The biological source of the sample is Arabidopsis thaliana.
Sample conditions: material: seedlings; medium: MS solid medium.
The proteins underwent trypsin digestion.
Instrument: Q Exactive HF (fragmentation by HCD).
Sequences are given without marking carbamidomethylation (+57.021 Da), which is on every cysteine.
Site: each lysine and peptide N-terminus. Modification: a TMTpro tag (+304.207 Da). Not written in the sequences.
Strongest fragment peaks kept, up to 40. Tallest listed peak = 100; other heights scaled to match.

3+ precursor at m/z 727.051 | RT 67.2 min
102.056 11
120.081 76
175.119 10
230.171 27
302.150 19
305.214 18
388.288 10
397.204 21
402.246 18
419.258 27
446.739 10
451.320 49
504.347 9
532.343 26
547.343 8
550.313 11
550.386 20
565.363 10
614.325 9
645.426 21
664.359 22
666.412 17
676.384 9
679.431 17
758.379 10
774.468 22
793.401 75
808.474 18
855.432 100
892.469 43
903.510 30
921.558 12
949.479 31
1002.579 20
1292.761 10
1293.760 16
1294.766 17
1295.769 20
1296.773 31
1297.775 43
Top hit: SGTNEVFATLPGSPDNIR (confident)
Mods: only the fixed ones
Explained intensity: 41%
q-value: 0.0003
Precursor neutral mass: 2178.131 Da
Labelled peaks:
102.056 → imm E
120.081 → imm F
175.119 → y1
305.214 → intact tag
402.246 → y3
550.313 → b3
614.325 → y5
664.359 → b4
758.379 → y7
793.401 → b5
855.432 → y8
892.469 → b6
Probably mixed in: NLLEEVK/2 at m/z 726.95, with y1 451.320, b2 532.343, y2 550.386, b3 645.426, y3 679.431, b4 774.468, y4 808.474, b5 903.510, y5 921.558, b6 1002.579